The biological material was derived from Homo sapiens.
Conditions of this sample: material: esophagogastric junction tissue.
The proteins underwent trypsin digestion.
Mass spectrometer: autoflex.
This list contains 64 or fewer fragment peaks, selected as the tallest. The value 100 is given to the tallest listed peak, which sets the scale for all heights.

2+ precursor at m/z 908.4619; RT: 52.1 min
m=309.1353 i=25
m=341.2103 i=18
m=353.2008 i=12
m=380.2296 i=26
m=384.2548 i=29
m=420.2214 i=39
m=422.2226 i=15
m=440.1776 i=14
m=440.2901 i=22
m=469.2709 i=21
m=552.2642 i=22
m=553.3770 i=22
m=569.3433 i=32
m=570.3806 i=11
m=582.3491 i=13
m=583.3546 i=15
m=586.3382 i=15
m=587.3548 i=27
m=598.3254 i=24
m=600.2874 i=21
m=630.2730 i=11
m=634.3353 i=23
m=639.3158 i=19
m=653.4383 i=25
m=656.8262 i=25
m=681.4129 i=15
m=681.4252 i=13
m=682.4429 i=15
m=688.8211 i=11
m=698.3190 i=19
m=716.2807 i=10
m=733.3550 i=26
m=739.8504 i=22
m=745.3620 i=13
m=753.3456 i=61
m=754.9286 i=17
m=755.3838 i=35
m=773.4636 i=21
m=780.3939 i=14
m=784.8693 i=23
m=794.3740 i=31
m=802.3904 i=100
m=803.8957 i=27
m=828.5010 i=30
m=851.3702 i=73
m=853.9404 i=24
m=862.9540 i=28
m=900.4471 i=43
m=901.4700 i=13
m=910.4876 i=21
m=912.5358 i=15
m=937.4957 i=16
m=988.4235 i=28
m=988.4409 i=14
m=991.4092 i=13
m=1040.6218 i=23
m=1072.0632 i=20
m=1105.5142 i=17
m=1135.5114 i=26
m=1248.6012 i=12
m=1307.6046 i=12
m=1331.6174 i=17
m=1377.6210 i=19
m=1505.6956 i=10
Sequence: LVVQAGLFHGNEMLC(cam)K
Confidence: 0.99
Molecular formula: C80H130N22O22S2 | Bond coverage: 8 of 15 | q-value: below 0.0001 | From protein: Phosphatidylinositol 4,5-bisphosphate 3-kinase catalytic subunit delta isoform (PIK3CD, O00329) | Order taken from the database: L1-V2, V3-Q4, A5-G6, G10-M13, C15-K16
Ion assignments: 420.2214 y3; 440.2901 b4; 653.4383 a7; 681.4252 b7; 688.8211 y12++; 755.3838 b14++; 802.3904 y14++; 828.5010 b8; 851.3702 y7; 988.4409 y8; 1135.5114 y9; 1248.6012 y10